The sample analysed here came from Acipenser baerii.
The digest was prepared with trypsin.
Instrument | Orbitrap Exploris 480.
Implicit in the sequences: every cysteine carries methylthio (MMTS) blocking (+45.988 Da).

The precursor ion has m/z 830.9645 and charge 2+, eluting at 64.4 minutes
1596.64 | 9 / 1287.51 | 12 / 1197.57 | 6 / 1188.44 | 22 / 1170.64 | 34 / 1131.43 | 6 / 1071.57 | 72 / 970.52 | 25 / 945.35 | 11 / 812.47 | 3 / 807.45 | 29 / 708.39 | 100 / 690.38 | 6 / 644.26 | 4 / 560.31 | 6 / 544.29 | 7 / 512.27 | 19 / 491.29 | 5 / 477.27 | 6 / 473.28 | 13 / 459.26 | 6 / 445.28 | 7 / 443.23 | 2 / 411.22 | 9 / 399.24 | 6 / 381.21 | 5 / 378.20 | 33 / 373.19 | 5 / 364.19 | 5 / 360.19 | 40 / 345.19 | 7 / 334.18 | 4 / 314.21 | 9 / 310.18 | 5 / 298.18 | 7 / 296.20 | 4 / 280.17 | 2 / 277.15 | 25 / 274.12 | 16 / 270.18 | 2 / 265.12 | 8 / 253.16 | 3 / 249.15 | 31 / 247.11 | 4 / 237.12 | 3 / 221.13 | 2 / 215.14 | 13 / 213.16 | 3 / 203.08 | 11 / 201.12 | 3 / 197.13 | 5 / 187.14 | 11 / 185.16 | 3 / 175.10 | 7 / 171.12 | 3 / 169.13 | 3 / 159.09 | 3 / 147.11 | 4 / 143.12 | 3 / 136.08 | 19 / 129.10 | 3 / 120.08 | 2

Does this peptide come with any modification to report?
The answer is no.

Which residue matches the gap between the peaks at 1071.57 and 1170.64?
The interval measures 99.07 and matches valine (V), residue mass 99.07.

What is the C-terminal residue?
Lysine (K)

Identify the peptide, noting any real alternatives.
LYTLVTYVPVTTYK (very strong, 99%)

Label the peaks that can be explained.
147.11 → y1
411.22 → y3
512.27 → y4
708.39 → y6
970.52 → y8
1071.57 → y9
1170.64 → y10
277.15 → b2
378.20 → b3
491.29 → b4
129.10 → y1-H2O
690.38 → y6-H2O
360.19 → b3-H2O
473.28 → b4-H2O
169.13 → internal VP-CO
185.16 → internal LV-CO
187.14 → internal TL-CO
197.13 → internal VP
201.12 → internal VT
213.16 → internal LV
215.14 → internal TL
237.12 → internal YT-CO
247.11 → internal YT-H2O
265.12 → internal YT
280.17 → internal PVT-H2O
296.20 → internal VPV
298.18 → internal PVT
314.21 → internal TLV
364.19 → internal VTY
459.26 → internal YVPV
477.27 → internal YTLV
136.08 → Imm-Y

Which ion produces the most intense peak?
At m/z 708.39 the ion is y6, which denotes the last 6 residues (PVTTYK), charge 1+.

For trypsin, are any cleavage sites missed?
Zero missed sites.

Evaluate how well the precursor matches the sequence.
The calculated m/z equals 830.9635; accordingly, the error equals +1.3 ppm.

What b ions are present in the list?
b2, b3 and b4.